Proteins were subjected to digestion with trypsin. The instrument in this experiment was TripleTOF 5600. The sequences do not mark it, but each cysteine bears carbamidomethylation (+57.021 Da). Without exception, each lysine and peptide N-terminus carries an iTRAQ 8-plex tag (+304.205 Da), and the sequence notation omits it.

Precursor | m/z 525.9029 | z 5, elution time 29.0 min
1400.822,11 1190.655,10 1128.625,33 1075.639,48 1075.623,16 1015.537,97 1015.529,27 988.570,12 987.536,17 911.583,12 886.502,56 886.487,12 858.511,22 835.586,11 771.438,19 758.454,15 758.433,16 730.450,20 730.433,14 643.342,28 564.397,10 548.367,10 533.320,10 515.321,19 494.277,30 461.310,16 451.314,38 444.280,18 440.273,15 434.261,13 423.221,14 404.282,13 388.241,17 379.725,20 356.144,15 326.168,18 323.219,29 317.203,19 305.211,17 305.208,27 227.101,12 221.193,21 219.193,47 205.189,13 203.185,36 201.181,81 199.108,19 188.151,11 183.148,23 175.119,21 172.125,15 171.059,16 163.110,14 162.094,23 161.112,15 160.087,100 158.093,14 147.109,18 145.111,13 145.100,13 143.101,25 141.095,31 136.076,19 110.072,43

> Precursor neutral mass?
Mass (neutral) 2624.478 Da, computed as (m/z − 1.00728) × 5.

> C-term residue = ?
It is lysine (K).

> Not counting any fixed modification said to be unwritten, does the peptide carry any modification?
Nope.

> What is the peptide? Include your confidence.
RAPEQELPPLDPEEIRK
Posterior probability: 0.98

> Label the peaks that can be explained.
305.211 [cleaved tag]; 326.168 [int PLD]; 356.144 [int PEE]; 379.725 [b4++]; 423.221 [int PPLD]; 451.314 [y1]; 461.310 [b1]; 515.321 [b2-NH3]; 730.450 [a4]; 758.454 [b4]; 858.511 [a5]; 886.502 [b5]; 1015.537 [b6]; 1075.639 [y6]; 1128.625 [b7]; 1190.655 [y7]; 1400.822 [y9]

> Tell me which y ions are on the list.
y1, y6, y7 and y9.

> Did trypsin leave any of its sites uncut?
2 (after R1 and R16).

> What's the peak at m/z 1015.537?
The peak at m/z 1015.537 is assigned to b6, which represents the first 6 residues (RAPEQE), charge 1+.